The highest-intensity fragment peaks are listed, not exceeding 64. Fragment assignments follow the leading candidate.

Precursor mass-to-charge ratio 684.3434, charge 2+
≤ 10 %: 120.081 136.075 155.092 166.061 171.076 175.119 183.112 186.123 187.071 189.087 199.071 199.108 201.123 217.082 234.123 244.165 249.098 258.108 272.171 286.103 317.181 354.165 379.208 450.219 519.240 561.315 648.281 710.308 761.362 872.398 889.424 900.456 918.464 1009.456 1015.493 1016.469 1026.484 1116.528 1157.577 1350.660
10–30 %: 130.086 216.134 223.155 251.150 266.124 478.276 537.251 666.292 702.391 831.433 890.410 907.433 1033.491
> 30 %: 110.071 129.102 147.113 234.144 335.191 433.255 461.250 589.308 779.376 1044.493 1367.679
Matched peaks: y1 = 147.113; y2 = 234.144; y3 = 335.191; y4 = 450.219; y5 = 537.251; y6 = 666.292; y7 = 779.376; y8 = 907.433; y9 = 1044.493; y10 = 1157.577; b4 = 461.250; b5 = 589.308; b6 = 702.391; b7 = 831.433; b8 = 918.464; b9 = 1033.491; y1-18 = 129.102; y1-17 = 130.086; y2-18 = 216.134; y3-18 = 317.181; y5-18 = 519.240; y6-18 = 648.281; y7-18 = 761.362; y8-18 = 889.424; y8-17 = 890.410; y9-18 = 1026.484; b8-18 = 900.456; b9-17 = 1016.469; b10-18 = 1116.528; a2 = 183.112; a4 = 433.255; a5 = 561.315; p = 1367.679; internal-TS-18 = 171.076; internal-TS = 189.087; internal-ES-18 = 199.071; internal-ES = 217.082; internal-LH-28 = 223.155; internal-LH = 251.150; internal-HQ = 266.124; internal-LHQ = 379.208; internal-VLHQ = 478.276; immonium H = 110.071
What it could be:
1. [Gln->pyro-Glu]-QVLHQLESDTSK (confident, 99%)
Modifications: cyclisation to pyroglutamate on the N-terminus
Formula: C58H94N16O22
Calculated mass: 1366.6729 Da
Mass error: -0.4 ppm
Cleavages seen: 10 of 11
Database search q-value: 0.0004
Neutral mass: 1366.672 Da

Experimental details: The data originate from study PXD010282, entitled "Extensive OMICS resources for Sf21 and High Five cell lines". Species in the dataset: Spodoptera frugiperda and Trichoplusia ni. Experimental condition: strain: Sf21; material: cells; extract: tryptic peptides, high pH reversed-phase prefractionated; method: MaxQuant Andromeda peak list, HCD FTMS. Protease used: trypsin. The peak lists were processed by MaxQuant, which moves fragments of known charge to their 1+ m/z.